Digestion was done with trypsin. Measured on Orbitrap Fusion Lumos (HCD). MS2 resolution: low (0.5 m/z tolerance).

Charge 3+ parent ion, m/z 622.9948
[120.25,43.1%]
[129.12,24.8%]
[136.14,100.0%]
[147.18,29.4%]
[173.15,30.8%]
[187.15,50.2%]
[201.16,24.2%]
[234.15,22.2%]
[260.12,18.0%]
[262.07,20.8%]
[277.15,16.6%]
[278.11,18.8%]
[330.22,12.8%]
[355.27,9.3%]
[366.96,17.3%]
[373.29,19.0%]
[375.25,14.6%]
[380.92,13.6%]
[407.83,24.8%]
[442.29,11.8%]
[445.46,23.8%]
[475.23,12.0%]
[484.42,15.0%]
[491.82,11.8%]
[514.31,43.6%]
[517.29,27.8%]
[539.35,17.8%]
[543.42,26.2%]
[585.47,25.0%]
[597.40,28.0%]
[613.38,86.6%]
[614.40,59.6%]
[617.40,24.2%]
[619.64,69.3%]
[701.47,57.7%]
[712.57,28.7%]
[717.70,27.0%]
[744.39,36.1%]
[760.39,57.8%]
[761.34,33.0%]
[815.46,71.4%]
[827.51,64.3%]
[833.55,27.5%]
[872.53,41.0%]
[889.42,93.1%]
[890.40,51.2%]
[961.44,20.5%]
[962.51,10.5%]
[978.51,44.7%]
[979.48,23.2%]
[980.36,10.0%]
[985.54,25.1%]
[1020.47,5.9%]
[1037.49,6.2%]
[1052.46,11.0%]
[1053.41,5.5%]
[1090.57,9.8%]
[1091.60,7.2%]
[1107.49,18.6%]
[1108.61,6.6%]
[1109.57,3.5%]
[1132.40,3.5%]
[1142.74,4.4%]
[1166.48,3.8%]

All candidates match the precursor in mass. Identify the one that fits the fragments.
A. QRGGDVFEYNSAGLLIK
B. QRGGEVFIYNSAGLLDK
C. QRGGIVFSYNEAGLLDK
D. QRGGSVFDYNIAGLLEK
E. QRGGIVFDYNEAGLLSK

Answer: A
The counts of b and y ions that match are 19 for A, 4 for B, 5 for C, 5 for D and 6 for E.

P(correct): 95%
What each peak is:
- y1, 147.18
- y2, 260.12
- y3, 373.29
- y3++, 187.15
- y5, 543.42
- y6, 614.40
- y7, 701.47
- y8, 815.46
- y9, 978.51
- y10, 1107.49
- b5, 514.31
- b6, 613.38
- b7, 760.39
- b7++, 380.92
- b8, 889.42
- b8++, 445.46
- b9, 1052.46
- b10, 1166.48
- y1-H2O, 129.12
- y3-H2O, 355.27
- y6-NH3, 597.40
- y10-NH3, 1090.57
- precursor-H2O+++, 617.40
- imm. F, 120.25
- imm. Y, 136.14
- b7 isotope, 761.34
- b8 isotope, 890.40
- y9 isotope, 979.48
- b9 isotope, 1053.41
- y10-NH3 isotope, 1091.60
- y10 isotope, 1108.61